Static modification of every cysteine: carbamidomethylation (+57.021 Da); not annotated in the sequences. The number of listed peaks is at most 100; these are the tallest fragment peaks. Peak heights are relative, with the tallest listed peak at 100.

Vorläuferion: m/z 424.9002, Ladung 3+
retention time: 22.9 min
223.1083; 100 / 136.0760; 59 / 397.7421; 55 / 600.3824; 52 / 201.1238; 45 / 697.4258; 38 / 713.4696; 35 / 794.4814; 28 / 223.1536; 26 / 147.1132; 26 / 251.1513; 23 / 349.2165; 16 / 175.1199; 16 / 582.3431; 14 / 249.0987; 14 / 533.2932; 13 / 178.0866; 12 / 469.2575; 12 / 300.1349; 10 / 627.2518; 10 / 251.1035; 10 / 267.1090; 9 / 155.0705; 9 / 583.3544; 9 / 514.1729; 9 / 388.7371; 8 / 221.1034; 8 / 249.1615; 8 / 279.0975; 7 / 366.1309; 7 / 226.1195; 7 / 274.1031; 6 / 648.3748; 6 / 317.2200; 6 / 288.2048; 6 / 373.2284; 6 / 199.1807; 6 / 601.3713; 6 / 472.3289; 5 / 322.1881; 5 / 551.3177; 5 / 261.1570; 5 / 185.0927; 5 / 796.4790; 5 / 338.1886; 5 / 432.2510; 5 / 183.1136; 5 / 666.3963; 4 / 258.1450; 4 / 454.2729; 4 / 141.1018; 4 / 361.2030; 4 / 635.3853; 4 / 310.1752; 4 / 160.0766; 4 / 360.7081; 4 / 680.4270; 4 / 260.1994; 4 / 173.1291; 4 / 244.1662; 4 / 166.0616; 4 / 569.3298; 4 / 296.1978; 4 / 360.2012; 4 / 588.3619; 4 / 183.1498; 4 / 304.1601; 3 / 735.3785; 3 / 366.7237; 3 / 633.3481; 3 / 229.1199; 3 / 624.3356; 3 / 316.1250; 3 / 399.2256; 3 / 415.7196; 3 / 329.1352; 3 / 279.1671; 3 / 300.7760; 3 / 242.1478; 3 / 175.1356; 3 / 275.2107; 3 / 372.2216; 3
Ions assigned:
m/z 147.1132: y1 +K
m/z 697.4258: y6
m/z 349.2165: y6^2+
m/z 794.4814: y7 +P
m/z 397.7421: y7^2+
m/z 251.1035: b2 +SY
m/z 366.1309: b3 +D
m/z 388.7371: y7-18^2+
m/z 223.1083: a2
m/z 201.1238: internal DI-28
m/z 229.1199: internal DI
m/z 279.0975: internal YD
m/z 551.3177: internal PPKLD
m/z 648.3748: internal PPPKLD
m/z 136.0760: immonium Y
Proposed peptide: SYDIPPPKLDK
ID confidence: 99%
Runners-up: none
PTMs: none
Theoretical neutral mass: 1271.6762 Da
Explained intensity: 46%
Residues the ladder does not order: S1-Y2, P6-D10

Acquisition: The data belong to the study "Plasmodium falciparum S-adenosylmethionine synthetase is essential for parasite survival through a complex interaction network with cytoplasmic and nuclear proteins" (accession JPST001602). Recorded for this sample: organism: Plasmodium falciparum; strain: NF54; extract: streptavidin pull-down of biotinylated proteins; method: nanoLC-MS/MS Orbitrap Exploris 480 DDA positive mode. Protein digestion was performed with trypsin. Tandem mass spectra were obtained by HCD.